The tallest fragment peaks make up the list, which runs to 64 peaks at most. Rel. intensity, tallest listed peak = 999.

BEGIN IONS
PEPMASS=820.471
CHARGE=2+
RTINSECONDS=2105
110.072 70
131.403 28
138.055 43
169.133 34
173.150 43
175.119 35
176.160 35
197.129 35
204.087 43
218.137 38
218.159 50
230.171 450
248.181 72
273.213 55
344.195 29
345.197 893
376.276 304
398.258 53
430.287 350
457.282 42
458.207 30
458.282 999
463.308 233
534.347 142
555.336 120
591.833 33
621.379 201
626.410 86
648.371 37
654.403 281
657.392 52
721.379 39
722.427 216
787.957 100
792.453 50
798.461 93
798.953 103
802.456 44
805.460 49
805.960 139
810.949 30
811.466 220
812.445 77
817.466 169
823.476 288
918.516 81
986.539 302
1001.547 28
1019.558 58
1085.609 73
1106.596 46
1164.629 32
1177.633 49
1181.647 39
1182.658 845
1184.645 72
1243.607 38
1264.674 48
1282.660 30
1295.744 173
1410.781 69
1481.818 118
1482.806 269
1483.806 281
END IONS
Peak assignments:
376.28: y1
463.31: y2
534.35: y3
621.38: y4
722.43: y5
823.48: y6
986.54: y7
1085.61: y8
1182.66: y9
591.83: y9++
1295.74: y10
648.37: y10++
345.20: b1
458.28: b2
555.34: b3
654.40: b4
817.47: b5
918.52: b6
1019.56: b7
1106.60: b8
1177.63: b9
1264.67: b10
805.46: y6-H2O
1001.55: b7-H2O
430.29: a2
626.41: a4
811.47: precursor-H2O++
169.13: internal-PV-CO
197.13: internal-PV
230.17: cleaved tag
Matches: {"[TMT6plex]-DLPVYTTSASK[TMT6plex]": "99%"}
PTMs: a TMT 6/10/11-plex tag on the N-terminus and a TMT 6/10/11-plex tag on K11; Theoretical neutral mass: 1638.9234 Da; Matched intensity: 75%; Backbone bonds with an ion: 10 of 10; Order taken from the database: none

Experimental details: The sample material stems from Rattus norvegicus. Sample details: material: adenohypophysis; multiplexed conditions: negative control and GnRH (gonadorelin) treated. The protein sample was treated with trypsin for digestion. These are HCD spectra acquired on Q Exactive HF.